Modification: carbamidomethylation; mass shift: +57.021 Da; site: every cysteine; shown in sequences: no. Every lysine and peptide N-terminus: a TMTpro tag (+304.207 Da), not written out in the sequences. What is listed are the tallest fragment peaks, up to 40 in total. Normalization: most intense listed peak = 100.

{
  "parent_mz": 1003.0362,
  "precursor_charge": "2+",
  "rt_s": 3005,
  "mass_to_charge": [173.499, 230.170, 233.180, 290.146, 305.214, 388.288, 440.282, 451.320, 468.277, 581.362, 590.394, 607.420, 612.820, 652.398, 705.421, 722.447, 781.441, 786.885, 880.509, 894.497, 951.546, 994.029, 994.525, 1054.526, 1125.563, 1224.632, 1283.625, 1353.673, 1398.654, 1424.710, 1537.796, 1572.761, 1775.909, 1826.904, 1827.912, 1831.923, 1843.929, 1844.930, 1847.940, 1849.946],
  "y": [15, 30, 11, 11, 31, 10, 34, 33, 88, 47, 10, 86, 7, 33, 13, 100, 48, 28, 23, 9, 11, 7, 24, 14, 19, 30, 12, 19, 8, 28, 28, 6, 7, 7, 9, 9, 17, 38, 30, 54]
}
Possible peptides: {"YLAEVACGDDRK": "99%"}
Calculated mass: 2004.0596 Da; Precursor mass error: -0.9 ppm; Share of listed intensity explained: 73%; Bond coverage: 10 of 11; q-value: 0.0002; Species: Rattus norvegicus
Explained peaks: {"tag ion": 305.214, "a1": 440.282, "y1": 451.320, "b1": 468.277, "b2": 581.362, "y2-NH3": 590.394, "y2": 607.420, "y8++": 612.820, "b3": 652.398, "y3-NH3": 705.421, "y3": 722.447, "b4": 781.441, "b5": 880.509, "y5": 894.497, "b6": 951.546, "prec-H2O++": 994.029, "prec-NH3++": 994.525, "y6": 1054.526, "y7": 1125.563, "y8": 1224.632, "b9": 1283.625, "y9": 1353.673, "b10": 1398.654, "y10": 1424.710, "y11": 1537.796}

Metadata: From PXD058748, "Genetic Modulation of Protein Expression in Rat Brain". The analysed material came from Rattus norvegicus. Experimental condition: material: whole brain. Proteolytic enzyme: trypsin. The mass spectrometer used was Orbitrap Fusion, with HCD as the fragmentation method.